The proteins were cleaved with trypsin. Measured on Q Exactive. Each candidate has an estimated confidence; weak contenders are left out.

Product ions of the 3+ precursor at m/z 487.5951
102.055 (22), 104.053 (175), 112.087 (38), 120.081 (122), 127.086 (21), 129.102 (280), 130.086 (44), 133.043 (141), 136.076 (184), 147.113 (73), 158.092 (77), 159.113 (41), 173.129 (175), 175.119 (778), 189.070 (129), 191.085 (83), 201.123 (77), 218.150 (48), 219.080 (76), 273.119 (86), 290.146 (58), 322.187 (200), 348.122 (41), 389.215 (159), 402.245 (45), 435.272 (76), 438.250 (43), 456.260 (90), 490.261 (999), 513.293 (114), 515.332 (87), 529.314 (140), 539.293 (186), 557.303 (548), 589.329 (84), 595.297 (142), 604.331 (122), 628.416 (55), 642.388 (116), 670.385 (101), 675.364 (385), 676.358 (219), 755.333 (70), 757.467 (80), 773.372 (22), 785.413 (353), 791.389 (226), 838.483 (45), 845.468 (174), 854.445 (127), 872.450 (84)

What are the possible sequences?
RPTTTIDSVTVDR
ID confidence: firm
Runners-up: none close

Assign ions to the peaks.
  490.261 y4
  175.119 y1
  557.303 b5
  785.413 b7
  791.389 y7
  676.358 y6
  539.293 b5-H2O
  173.129 internal VT-CO
  389.215 y3
  854.445 b8-H2O
  642.388 a6
  670.385 b6
  456.260 b4
  273.119 y2-NH3
  589.329 y5
  872.450 b8
  201.123 internal VT
  158.092 y1-NH3
  290.146 y2
  438.250 b4-H2O
  112.087 R-NH3 immonium
  773.372 y7-H2O

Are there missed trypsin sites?
Missed sites: 0.

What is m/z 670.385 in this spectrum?
Peak m/z 670.385 -> b6: the first 6 residues (RPTTTI), charge 1+.

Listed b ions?
b4, b5, b6, b7 and b8.